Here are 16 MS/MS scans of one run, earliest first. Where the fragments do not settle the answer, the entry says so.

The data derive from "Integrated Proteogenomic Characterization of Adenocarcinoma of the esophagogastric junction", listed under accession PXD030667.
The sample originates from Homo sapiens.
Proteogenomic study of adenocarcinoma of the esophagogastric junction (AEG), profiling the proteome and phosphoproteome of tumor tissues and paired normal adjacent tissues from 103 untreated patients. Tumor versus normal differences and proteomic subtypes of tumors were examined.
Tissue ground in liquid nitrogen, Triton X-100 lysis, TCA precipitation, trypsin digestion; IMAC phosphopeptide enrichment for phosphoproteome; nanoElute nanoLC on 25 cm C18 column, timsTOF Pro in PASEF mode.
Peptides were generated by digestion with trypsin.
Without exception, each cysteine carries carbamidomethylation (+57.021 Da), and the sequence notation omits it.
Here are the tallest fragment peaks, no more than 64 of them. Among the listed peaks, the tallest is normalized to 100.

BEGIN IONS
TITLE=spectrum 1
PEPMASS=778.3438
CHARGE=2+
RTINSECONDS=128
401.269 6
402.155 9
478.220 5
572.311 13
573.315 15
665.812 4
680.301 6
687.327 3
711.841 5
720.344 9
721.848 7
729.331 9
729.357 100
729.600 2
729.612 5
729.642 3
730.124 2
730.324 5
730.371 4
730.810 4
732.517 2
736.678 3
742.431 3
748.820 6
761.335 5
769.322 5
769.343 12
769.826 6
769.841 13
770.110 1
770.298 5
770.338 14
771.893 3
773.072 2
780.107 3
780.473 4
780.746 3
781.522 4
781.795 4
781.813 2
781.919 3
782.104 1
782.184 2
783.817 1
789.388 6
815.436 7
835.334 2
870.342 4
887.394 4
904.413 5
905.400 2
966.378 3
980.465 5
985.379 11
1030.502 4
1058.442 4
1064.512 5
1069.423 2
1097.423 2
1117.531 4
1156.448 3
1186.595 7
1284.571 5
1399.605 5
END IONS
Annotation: 572.311: y5, 815.436: y7 +KD, 1284.571: y12, 1399.605: y13 +D, 1156.448: b11, 1186.595: y12-H3PO4, 966.378: b9-H2O, 1058.442: b11-H3PO4, 729.357: p-H3PO4++, 769.343: p-H2O++, 769.841: p-NH3++, 770.338: p-NH3++ 13C
Top hit: RDSS(ph)GGTKDGDRPK
Est. probability: 40%
Other candidates: RDS(ph)SGGTKDGDRPK 30%; RDSSGGT(ph)KDGDRPK 20%
Organism: Homo sapiens

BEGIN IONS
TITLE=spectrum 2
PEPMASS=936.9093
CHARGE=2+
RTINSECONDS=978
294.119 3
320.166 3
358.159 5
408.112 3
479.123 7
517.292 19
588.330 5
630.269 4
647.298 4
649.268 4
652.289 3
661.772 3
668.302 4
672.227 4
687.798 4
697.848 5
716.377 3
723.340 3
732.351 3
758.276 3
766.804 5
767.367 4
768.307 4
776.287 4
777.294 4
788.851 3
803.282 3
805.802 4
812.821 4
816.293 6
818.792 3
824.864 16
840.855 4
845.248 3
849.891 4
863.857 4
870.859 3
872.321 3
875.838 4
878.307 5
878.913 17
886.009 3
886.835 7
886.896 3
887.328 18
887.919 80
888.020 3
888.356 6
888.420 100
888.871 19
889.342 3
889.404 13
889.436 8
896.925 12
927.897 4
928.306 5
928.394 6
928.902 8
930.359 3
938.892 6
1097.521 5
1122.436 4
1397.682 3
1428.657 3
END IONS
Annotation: 517.292: y5, 588.330: y6 +A, 1097.521: y10, 697.848: y13++ +PSL, 824.864: y15++ +SS(ph), 479.123: b4, 776.287: b7 +PSL, 863.857: b16++, 732.351: y14-H3PO4++, 294.119: b3-H2O, 758.276: b7-H2O, 887.919: p-H3PO4++, 927.897: p-H2O++, 928.394: p-NH3++, 888.420: p-H3PO4++ 13C, 928.902: p-NH3++ 13C
Top hit: SHSS(ph)PSLHQDEAPTTAK
Est. probability: 80%
Other candidates: SHS(ph)SPSLHQDEAPTTAK 5%; another sequence or form 15%
Organism: Homo sapiens

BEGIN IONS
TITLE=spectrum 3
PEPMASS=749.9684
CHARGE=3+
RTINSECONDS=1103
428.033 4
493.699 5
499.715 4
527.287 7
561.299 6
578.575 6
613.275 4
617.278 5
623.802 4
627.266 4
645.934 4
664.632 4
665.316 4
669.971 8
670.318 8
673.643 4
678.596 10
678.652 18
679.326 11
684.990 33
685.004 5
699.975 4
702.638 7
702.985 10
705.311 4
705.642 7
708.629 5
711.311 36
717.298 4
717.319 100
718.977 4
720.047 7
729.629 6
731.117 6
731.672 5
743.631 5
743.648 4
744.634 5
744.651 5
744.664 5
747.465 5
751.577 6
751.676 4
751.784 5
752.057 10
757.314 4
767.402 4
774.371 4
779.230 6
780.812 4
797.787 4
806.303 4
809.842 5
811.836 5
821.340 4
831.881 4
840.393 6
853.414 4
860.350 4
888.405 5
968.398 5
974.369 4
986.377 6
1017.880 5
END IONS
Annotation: 561.299: y4, 986.377: y7 +S(ph)EE, 493.699: y7++, 678.596: y16+++, 888.405: y7-H3PO4, 757.314: y12-NH3++, 821.340: y13-NH3++, 968.398: y16-H3PO4++, 717.319: p-H3PO4+++
Top hit: LTS(ph)AHQENTSLS(ph)EEEERK
Est. probability: 30%
Other candidates: LTSAHQENTS(ph)LS(ph)EEEERK 15%; LTSAHQENT(ph)SLS(ph)EEEERK 10%; LT(ph)SAHQENTSLS(ph)EEEERK 5%; another sequence or form 40%

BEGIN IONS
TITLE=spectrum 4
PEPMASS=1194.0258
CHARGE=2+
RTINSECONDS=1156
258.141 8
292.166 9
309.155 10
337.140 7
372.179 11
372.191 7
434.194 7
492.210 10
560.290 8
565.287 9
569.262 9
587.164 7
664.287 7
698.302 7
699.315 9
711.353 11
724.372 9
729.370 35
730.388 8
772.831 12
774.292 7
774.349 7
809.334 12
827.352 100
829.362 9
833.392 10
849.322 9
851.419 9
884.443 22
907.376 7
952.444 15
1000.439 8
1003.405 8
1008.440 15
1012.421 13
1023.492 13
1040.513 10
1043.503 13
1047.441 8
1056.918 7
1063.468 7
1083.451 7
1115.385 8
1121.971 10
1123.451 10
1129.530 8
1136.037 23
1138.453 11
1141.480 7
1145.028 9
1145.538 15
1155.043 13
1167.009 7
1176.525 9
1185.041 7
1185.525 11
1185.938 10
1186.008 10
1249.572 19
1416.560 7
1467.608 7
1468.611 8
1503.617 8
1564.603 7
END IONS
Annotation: 851.419: y9, 952.444: y10 +T, 1023.492: y11 +A, 1249.572: y13 +PE, 1503.617: y15 +SS(ph), 1008.440: y20++, 372.191: b3 +NEK, 884.443: b8, 258.141: y2-H2O, 833.392: y9-H2O, 1063.468: y21-H2O++, 1040.513: b10-H3PO4, 1047.441: b21-H2O++, 1145.028: p-H3PO4++, 1185.041: p-H2O++, 1185.525: p-NH3++, 1145.538: p-H3PO4++ 13C
Top hit: NEKPTQSVSS(ph)PEATSGSTGSVEK
Est. probability: 70%
Other candidates: NEKPTQSVS(ph)SPEATSGSTGSVEK 15%
Organism: Homo sapiens

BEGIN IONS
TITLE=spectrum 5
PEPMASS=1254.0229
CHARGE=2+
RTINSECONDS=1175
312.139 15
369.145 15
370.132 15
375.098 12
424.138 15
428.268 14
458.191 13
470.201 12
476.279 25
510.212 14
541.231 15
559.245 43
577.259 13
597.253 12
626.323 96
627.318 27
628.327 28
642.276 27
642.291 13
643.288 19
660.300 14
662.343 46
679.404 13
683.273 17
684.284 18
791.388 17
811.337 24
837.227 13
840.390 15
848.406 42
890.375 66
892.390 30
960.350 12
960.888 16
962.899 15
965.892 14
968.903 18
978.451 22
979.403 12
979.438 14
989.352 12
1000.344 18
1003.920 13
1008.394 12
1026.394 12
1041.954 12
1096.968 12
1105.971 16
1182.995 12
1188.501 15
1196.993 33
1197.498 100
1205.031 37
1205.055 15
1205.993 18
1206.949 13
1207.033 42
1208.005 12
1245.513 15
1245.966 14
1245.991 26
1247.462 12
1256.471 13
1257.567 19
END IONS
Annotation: 626.323: y5, 890.375: y7 +PS(ph), 683.273: b7, 811.337: b8 +Q, 979.438: b10 +PA, 968.903: y18-NH3++, 642.291: b13-H2O++, 892.390: b19-H3PO4++, 1205.055: p-H3PO4++, 1245.513: p-NH3++
Top hit: GSGHSQEQPAPQPSGGDPS(ph)PPQER
Est. probability: 60%
Other candidates: another sequence or form 40%

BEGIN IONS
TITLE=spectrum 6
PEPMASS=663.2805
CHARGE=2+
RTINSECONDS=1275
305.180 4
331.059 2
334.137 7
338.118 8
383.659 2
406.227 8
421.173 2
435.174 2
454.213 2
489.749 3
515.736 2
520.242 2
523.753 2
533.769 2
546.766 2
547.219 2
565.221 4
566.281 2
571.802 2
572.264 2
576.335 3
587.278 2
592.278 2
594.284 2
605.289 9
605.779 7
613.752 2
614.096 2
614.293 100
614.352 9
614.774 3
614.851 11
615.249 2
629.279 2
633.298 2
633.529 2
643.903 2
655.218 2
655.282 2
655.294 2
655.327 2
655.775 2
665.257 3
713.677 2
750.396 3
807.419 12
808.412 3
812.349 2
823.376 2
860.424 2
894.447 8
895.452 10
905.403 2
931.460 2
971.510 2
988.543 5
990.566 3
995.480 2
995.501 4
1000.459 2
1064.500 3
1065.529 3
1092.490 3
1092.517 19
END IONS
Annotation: 305.180: y3 +TGK, 406.227: y4 +T, 576.335: y6 +GL, 750.396: y8 +SS, 807.419: y9 +G, 894.447: y10 +S, 995.501: y11 +T, 334.137: b3-H3PO4, 421.173: b4-H3PO4, 565.221: b6-H3PO4, 614.293: p-H3PO4++
Top hit: YS(ph)TSGSSGLTTGK
Est. probability: 95%
Chemical formula: C51H85N14O25P
Organism: Homo sapiens
Residues the ladder does not order: Y1-S2, G8-L9, T11-K13

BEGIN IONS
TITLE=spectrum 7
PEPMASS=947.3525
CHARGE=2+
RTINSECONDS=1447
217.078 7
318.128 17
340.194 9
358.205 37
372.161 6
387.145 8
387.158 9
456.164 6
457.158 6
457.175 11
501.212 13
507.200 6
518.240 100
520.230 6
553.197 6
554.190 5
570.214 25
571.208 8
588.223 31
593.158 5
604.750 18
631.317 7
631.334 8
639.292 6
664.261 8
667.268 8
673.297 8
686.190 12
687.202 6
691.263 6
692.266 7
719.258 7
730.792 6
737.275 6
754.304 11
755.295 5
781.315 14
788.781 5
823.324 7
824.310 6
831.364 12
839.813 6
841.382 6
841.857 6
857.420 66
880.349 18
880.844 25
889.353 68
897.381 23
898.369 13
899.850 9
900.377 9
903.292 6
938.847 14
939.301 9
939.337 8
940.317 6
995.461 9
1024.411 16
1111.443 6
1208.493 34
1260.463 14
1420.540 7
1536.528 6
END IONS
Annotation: 358.205: y3 +PNK, 518.240: y4 +C, 631.317: y5 +I, 857.420: y7 +PE, 1024.411: y8 +S(ph), 1111.443: y9 +S, 1208.493: y10 +P, 604.750: y10++, 788.781: y13++ +SS(ph)N, 217.078: b2 +SE, 318.128: b3 +T, 686.190: b6 +SS(ph)N, 340.194: y3-H2O, 501.212: y4-NH3, 387.145: b4-H2O, 588.223: b6-H3PO4, 939.301: b9-H3PO4, 898.369: p-H3PO4++, 691.263: internal-PSS(ph)PEI
Top hit: SETSS(ph)NPSS(ph)PEICPNK
Est. probability: 55%
Other candidates: SETS(ph)SNPSS(ph)PEICPNK 40%
Organism: Homo sapiens

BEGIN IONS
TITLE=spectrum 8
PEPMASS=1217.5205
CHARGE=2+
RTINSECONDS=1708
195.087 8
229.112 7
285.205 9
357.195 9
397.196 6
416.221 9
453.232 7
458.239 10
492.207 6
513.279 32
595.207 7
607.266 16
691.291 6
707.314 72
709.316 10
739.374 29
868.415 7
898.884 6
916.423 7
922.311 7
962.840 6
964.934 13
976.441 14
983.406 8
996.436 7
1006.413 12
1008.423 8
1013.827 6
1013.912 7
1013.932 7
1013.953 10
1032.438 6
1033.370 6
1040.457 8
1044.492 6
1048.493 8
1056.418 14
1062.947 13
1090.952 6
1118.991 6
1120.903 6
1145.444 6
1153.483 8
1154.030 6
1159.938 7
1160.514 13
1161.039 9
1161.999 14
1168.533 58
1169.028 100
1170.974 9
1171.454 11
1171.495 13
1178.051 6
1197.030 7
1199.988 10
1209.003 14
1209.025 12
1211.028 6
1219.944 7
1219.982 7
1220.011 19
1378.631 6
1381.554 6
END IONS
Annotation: 707.314: y6, 1006.413: y9 +PSD, 1378.631: y13, 1153.483: y20++, 285.205: b2 +KR, 1056.418: b8, 983.406: y18-NH3++, 1168.533: p-H3PO4++, 1209.003: p-NH3++, 1169.028: p-H3PO4++ 13C
Top hit: KRS(ph)SECLDGTLTPSDGQSMER
Est. probability: 50%
Other candidates: KRSS(ph)ECLDGTLTPSDGQSMER 35%; another sequence or form 15%
Organism: Homo sapiens

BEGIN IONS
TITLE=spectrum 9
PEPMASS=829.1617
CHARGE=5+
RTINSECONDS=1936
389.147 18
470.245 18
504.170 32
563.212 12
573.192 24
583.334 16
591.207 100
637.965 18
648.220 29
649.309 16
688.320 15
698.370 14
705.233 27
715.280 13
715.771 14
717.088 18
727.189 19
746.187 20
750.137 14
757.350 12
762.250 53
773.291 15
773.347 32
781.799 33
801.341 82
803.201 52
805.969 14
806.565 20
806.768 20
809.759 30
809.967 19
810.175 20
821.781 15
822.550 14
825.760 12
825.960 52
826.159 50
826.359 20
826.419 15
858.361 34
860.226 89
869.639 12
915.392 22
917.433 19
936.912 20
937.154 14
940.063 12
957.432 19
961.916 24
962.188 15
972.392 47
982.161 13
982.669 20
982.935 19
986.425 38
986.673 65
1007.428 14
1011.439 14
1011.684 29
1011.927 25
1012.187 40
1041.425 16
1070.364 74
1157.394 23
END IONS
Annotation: 470.245: y4, 583.334: y5 +L, 826.419: y7 +EN, 649.309: y11++, 637.965: y16+++, 917.433: y23+++, 825.760: p-NH3^5, 825.960: p-NH3^5 13C, 826.159: p-NH3^5 13C2, 826.359: p-NH3^5 13C3
Top hit: VTVS(ph)SDHEEVDNPEEKPEEEKEEVIDDQENLAHSR
Est. probability: 25%
Other candidates: VTVSS(ph)DHEEVDNPEEKPEEEKEEVIDDQENLAHSR 20%; VT(ph)VSSDHEEVDNPEEKPEEEKEEVIDDQENLAHSR 10%; another sequence or form 45%

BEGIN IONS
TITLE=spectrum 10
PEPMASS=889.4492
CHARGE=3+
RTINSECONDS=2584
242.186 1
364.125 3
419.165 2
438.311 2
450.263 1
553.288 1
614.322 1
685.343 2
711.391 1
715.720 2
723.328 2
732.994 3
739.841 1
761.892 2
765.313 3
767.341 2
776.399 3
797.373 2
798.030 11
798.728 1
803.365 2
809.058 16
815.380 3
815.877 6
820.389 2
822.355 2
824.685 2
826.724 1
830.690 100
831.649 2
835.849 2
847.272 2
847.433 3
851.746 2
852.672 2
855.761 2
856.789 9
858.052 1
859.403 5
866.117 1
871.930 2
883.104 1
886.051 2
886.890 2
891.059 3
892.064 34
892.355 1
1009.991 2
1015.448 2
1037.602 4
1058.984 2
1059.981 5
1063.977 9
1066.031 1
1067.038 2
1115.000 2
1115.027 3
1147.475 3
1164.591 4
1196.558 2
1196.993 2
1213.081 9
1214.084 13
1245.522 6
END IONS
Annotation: 815.380: y13++, 1115.027: y19++, 1213.081: y21++ +PV, 809.058: y21+++, 242.186: b2 +LK, 438.311: b4 +PV, 1037.602: b10, 1066.031: y19-H3PO4++, 856.789: p-H3PO4+++, 815.877: y13++ 13C
Top hit: LKPVIGVNTDPERS(ph)EGHLCLPVR
Est. probability: 60%
Other candidates: another sequence or form 40%

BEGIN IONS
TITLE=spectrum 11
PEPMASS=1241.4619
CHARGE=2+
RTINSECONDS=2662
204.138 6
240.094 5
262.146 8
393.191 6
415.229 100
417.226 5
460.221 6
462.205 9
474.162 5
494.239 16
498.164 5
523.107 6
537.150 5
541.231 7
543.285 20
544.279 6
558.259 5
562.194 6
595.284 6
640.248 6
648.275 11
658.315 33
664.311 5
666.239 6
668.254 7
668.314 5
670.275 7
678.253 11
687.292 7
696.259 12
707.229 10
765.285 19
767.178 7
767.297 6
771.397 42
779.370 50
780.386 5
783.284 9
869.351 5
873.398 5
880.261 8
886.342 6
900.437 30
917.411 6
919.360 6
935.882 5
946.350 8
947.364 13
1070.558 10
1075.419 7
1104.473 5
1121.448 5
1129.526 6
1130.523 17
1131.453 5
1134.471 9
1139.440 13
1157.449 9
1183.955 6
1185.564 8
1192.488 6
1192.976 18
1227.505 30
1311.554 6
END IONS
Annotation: 393.191: y3 +MSR, 494.239: y4 +T, 595.284: y5 +T, 779.370: y7 +PS, 1227.505: y11, 696.259: b6, 783.284: b7 +S, 946.350: b8 +Y, 664.311: y6-H2O, 1129.526: y11-H3PO4, 678.253: b6-H2O, 765.285: b7-H2O, 1157.449: b10-H3PO4, 1192.488: p-H3PO4++
Top hit: GSDYSWSYQT(ph)PPSS(ph)PSTTMSR
Est. probability: 75%
Other candidates: GSDYSWSYQT(ph)PPS(ph)SPSTTMSR 10%; another sequence or form 15%
Organism: Homo sapiens

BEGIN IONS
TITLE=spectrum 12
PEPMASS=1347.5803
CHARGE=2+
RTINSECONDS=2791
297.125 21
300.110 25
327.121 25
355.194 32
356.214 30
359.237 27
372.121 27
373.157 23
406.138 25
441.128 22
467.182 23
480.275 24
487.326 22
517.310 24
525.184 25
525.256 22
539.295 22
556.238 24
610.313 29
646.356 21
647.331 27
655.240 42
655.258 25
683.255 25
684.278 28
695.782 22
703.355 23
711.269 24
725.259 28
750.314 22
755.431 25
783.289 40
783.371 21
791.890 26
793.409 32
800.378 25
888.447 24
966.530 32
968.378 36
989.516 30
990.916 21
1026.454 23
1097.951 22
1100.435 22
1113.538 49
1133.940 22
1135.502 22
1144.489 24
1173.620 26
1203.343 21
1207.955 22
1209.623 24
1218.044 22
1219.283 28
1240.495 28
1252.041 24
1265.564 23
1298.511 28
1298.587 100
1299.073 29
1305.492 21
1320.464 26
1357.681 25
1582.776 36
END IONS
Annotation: 359.237: y3 +LAR, 755.431: y7, 989.516: y9 +SF, 1173.620: y11 +PS, 1357.681: y13 +PS, 1582.776: y16 +PGA, 791.890: y16++, 1252.041: y26-H2O++, 372.121: b3-H3PO4, 655.240: b6-H3PO4, 1298.587: p-H3PO4++
Top hit: (ac)-MES(ph)PGESGAGSPGAPSPSSFTTGHLAR
Est. probability: 80%
Other candidates: (ac)-MESPGESGAGS(ph)PGAPSPSSFTTGHLAR 10%; another sequence or form 10%
Organism: Homo sapiens

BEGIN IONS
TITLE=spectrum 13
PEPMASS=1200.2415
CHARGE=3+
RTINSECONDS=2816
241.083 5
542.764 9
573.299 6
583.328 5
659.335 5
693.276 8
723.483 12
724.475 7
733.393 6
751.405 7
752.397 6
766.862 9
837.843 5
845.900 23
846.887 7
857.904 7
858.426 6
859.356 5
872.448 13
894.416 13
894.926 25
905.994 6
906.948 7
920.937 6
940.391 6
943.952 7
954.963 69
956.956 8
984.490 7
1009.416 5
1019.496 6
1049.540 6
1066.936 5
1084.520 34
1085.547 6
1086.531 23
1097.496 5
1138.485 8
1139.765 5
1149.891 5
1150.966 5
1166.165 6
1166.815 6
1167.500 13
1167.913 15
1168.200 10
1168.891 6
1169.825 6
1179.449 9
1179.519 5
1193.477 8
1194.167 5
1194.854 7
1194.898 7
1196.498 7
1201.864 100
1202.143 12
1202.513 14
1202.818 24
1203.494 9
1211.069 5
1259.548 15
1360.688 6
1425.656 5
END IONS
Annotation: 723.483: y7, 1360.688: y13, 857.904: y16++ +PPC, 954.963: y18++ +PP, 751.405: b7, 1049.540: b11, 845.900: b17++, 894.416: b18++ +P, 872.448: y8-H2O, 583.328: y12-H3PO4++, 905.994: y18-H3PO4++, 733.393: b7-H2O
Top hit: EDKPPLAPSGGTEGPEQPPPPCPSQTGS(ph)PPVGLIK
Est. probability: 45%
Other candidates: EDKPPLAPSGGTEGPEQPPPPCPSQT(ph)GSPPVGLIK 10%; EDKPPLAPSGGTEGPEQPPPPCPS(ph)QTGSPPVGLIK 5%; another sequence or form 40%

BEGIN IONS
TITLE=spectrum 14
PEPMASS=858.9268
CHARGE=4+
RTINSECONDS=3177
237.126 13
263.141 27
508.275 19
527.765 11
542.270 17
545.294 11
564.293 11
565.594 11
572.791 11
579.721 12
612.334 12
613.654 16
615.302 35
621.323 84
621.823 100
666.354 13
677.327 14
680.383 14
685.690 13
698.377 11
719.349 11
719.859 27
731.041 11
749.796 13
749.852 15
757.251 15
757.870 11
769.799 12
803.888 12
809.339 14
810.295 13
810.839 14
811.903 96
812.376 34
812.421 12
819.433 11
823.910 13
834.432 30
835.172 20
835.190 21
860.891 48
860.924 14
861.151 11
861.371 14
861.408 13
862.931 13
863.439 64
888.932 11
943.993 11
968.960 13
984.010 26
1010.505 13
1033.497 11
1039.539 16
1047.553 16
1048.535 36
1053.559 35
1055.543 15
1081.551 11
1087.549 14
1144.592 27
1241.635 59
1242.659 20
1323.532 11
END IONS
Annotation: 680.383: y6, 1087.549: y9 +PYF, 1144.592: y10 +G, 572.791: y10++, 1241.635: y11 +P, 621.323: y11++, 1053.559: y19++, 564.293: y10-NH3++, 615.302: b12-H3PO4++, 757.870: b15-H3PO4++, 862.931: b17-H3PO4++, 1047.553: b20-H3PO4++, 834.432: p-H3PO4++++, 621.823: y11++ 13C
Top hit: AS(ph)PHATPSTLHFPTSPIIQQPGPYFSHPAIR
Est. probability: 30%
Other candidates: ASPHAT(ph)PSTLHFPTSPIIQQPGPYFSHPAIR 25%; another sequence or form 45%

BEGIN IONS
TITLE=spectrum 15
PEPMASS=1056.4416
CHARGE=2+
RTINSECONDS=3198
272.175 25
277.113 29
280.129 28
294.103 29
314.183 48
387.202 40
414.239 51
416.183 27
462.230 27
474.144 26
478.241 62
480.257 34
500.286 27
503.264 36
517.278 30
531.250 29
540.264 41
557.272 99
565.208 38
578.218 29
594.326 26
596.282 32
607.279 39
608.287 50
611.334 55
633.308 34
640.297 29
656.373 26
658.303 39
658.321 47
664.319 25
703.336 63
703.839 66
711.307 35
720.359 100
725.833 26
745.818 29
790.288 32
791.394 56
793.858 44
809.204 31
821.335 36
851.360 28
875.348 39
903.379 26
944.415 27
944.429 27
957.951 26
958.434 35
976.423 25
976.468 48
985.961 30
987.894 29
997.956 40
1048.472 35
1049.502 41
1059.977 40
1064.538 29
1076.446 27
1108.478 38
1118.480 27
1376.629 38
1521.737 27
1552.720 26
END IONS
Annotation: 478.241: y4, 607.279: y5 +E, 720.359: y6 +L, 791.394: y7 +A, 1049.502: y9 +EE, 414.239: y4-CH4SO, 703.336: y6-NH3, 1118.480: y10-H2O, 711.307: y13-H3PO4++, 851.360: y15-H2O++
Top hit: TSFGSLTDS(ph)SEEALEGM(ox)VR
Est. probability: 20%
Other candidates: T(ph)SFGSLTDSSEEALEGM(ox)VR 20%; TSFGSLT(ph)DSSEEALEGM(ox)VR 15%; TSFGSLTDSS(ph)EEALEGM(ox)VR 15%; another sequence or form 30%

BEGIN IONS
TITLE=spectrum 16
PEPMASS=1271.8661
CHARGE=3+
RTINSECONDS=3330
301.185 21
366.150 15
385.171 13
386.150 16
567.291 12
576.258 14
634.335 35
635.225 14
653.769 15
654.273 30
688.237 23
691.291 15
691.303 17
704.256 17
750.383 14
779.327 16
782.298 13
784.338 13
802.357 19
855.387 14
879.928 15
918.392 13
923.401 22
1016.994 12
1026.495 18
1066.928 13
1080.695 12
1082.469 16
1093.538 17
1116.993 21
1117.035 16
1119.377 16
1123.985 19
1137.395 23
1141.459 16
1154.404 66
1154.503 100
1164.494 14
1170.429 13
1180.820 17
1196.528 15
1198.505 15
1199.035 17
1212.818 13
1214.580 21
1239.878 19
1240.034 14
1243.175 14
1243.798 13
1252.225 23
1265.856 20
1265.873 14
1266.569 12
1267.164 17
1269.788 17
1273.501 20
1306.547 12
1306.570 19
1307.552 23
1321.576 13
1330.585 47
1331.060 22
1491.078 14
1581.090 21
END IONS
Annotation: 634.335: y5, 1306.547: y11, 653.769: y11++, 1154.503: y20++, 1330.585: y24++, 635.225: b6, 1154.404: b11, 704.256: b7-H3PO4, 1321.576: b14-H3PO4, 1265.856: p-H2O+++
Top hit: DYSPGDS(ph)PPGTPPASPPSSAWQTFPEEDSDSPQFR
Est. probability: 50%
Other candidates: DYS(ph)PGDSPPGTPPASPPSSAWQTFPEEDSDSPQFR 5%; another sequence or form 45%